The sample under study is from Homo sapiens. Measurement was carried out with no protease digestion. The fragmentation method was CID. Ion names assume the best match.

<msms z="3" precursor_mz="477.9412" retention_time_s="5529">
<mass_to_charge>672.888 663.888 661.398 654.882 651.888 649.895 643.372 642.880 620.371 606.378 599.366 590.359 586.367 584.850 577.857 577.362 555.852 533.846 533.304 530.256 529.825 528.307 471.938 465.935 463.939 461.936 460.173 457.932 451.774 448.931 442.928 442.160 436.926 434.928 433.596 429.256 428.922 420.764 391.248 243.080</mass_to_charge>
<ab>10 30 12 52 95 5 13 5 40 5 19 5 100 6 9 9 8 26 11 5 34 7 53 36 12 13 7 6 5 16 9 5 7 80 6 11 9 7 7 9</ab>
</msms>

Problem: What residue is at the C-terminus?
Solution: Serine (S)

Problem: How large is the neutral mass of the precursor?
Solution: 1430.802 Da = 3 × (m/z − 1.00728).

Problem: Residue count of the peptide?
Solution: Residue count: 12.

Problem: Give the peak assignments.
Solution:
- 533.304: y5+
- 661.398: y6+
- 451.774: y8++
- 529.825: y9++
- 586.367: y10++
- 391.248: y10+++
- 651.888: y11++
- 434.928: y11+++
- 528.307: b8++
- 584.850: b9++
- 620.371: b10++
- 663.888: b11++
- 577.362: y10-H2O++
- 577.857: y10-NH3++
- 642.880: y11-H2O++
- 243.080: b2-H2O+
- 654.882: b11-H2O++
- 471.938: parent-H2O+++

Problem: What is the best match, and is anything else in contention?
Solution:
1) [+42.0106]-SMLRLQKRLASS | 0.99